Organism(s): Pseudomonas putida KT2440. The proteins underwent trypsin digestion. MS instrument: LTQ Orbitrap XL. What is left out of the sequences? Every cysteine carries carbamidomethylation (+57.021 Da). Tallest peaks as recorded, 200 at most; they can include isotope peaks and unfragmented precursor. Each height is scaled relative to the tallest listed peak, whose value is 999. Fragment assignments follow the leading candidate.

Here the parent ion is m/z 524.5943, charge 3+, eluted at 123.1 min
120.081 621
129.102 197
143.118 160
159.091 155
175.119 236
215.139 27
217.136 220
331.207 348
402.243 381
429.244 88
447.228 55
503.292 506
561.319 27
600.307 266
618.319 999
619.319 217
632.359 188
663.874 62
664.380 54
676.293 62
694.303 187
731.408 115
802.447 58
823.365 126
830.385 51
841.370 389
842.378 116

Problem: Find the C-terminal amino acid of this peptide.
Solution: R (arginine).

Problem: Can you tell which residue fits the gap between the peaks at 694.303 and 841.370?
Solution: The spacing of 147.067 matches phenylalanine (F), whose residue mass is 147.068.

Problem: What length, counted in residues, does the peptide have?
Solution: Its length is 14 residues.

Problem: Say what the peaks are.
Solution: 120.08 -> immonium F; 175.12 -> y1; 331.21 -> y3; 402.24 -> y4; 503.29 -> y5; 600.31 -> y6-H2O; 618.32 -> y6; 619.32 -> y6 M+1; 676.29 -> b6-H2O; 694.30 -> b6; 731.41 -> y7; 823.37 -> b7-H2O; 841.37 -> b7; 842.38 -> b7 M+1

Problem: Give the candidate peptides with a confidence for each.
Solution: DGEKYTFIDTAGVR
Probability: 0.99
Close rivals: none in contention